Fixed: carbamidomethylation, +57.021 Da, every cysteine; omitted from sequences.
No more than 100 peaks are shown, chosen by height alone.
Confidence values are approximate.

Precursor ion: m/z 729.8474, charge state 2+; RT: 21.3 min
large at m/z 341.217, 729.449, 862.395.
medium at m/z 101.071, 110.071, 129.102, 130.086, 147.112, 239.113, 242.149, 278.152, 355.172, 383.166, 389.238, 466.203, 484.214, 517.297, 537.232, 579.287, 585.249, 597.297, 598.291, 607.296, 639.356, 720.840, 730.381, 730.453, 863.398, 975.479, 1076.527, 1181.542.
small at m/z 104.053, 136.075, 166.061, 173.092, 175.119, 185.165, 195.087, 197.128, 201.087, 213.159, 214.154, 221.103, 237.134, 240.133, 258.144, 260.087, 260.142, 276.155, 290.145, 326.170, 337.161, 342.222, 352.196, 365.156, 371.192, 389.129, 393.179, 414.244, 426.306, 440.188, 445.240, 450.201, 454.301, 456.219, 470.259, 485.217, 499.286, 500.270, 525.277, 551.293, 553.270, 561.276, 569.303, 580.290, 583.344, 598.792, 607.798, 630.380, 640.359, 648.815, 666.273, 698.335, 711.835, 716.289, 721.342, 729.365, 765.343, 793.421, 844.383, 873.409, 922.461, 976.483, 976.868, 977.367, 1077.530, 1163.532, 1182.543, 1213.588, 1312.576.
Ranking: {"SGTHTLPVESGDMK": "99%"}
Mods: none
Monoisotopic mass: 1457.6820 Da
Intensity explained: 57%
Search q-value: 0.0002
Protein match: Pregnancy zone protein (PZP, P20742)
Identified fragments: 147.11 [y1 +K] | 278.15 [y2 +M] | 393.18 [y3 +D] | 450.20 [y4 +G] | 537.23 [y5 +S] | 666.27 [y6 +E] | 765.34 [y7 +V] | 862.40 [y8 +P] | 975.48 [y9 +L] | 1076.53 [y10 +T] | 1213.59 [y11 +H] | 607.30 [y11^2+] | 383.17 [b4] | 484.21 [b5 +T] | 597.30 [b6 +L] | 793.42 [b8 +PV] | 922.46 [b9 +E] | 1181.54 [b12 +SGD] | 1312.58 [b13 +M] | 129.10 [y1-18] | 130.09 [y1-17] | 260.14 [y2-18] | 844.38 [y8-18] | 598.29 [y11-18^2+] | 648.82 [y12-18^2+] | 365.16 [b4-18] | 466.20 [b5-18] | 579.29 [b6-18] | 1163.53 [b12-18] | 355.17 [a4] | 456.22 [a5] | 569.30 [a6] | 720.84 [precursor-18^2+] | 197.13 [int PV] | 221.10 [int TH-18] | 239.11 [int TH] | 260.09 [int SGD] | 326.17 [int PVE] | 352.20 [int HTL] | 389.13 [int ESGD] | 585.25 [int PVESGD] | 104.05 [imm. M] | 110.07 [imm. H] | 485.22 [b5 M+1] | 580.29 [b6-18 M+1] | 598.79 [y11-18^2+ M+1] | 607.80 [y11^2+ M+1] | 721.34 [precursor-18^2+ M+1] | 863.40 [y8 M+1] | 976.48 [y9 M+1] | 1077.53 [y10 M+1] | 1182.54 [b12 M+1]

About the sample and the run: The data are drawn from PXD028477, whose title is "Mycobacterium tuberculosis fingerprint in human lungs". Organisms in this study: Homo sapiens and Mycobacterium tuberculosis H37Rv. Sample conditions: material: exhaled breath condensate; extract: total protein, trypsin digest. Proteolysis was carried out with trypsin. MS used: Q Exactive HF-X.